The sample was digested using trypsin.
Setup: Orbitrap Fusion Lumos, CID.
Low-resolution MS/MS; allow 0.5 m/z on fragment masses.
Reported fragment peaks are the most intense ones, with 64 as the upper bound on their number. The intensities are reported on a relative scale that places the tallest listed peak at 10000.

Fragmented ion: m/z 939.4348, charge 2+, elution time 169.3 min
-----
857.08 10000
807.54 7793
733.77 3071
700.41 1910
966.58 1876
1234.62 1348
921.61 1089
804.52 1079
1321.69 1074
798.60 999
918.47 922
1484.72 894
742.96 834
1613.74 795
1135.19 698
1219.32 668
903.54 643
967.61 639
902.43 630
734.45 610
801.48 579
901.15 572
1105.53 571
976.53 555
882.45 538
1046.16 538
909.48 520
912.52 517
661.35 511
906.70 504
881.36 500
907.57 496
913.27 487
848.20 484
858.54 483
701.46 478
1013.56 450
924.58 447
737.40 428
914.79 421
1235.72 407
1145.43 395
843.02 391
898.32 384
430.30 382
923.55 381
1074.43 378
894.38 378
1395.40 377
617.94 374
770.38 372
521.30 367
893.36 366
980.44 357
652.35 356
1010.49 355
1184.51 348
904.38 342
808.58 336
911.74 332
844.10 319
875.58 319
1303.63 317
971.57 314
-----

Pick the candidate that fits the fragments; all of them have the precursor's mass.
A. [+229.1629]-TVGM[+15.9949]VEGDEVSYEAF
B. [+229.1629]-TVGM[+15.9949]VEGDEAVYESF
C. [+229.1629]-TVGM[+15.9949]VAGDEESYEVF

Answer: C, [+229.1629]-TVGM[+15.9949]VAGDEESYEVF.

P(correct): 0.99
Marked peaks: 1234.62 is b(10); 804.52 is b(6); 1321.69 is b(11); 1484.72 is b(12); 1613.74 is b(13); 902.43 is y(7); 1105.53 is b(9); 976.53 is b(8); 1235.72 is b(10) 13C; 1145.43 is y(10); 430.30 is b(2); 1074.43 is y(9); 1303.63 is b(11)-H2O